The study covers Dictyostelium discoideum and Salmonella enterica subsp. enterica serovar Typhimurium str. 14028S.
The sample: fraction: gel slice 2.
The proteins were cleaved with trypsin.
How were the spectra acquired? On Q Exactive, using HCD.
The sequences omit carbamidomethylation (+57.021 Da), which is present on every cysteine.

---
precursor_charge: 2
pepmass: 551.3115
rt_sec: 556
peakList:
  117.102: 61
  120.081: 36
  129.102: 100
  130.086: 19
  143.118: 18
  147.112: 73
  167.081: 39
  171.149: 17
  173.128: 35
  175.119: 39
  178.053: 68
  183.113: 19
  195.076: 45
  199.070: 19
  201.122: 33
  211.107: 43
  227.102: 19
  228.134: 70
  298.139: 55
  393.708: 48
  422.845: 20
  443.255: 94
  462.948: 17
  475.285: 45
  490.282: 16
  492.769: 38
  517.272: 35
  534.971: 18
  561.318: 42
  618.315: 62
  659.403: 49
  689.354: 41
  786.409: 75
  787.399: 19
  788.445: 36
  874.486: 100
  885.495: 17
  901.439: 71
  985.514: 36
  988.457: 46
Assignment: VQEAIATIEK, probability 90%
Molecular formula: C48H84N12O17
Monoisotopic mass: 1100.6077 Da
Mass error: +0.6 ppm
Matched intensity: 31%
Backbone bonds with an ion: 4 of 9
Protein: Phospholipid-transporting ATPase (atp9b, Q55E09)
Species: Dictyostelium discoideum
Observed mass: 1100.608 Da
Order not shown by the fragments: V1-Q2, E3-I5, T7-E9
Peak identities: 147.112: y1; 490.282: y4; 561.318: y5; 874.486: y8; 228.134: b2; 129.102: y1-H2O; 130.086: y1-NH3; 985.514: y9-NH3; 492.769: y9-H2O²⁺; 211.107: b2-NH3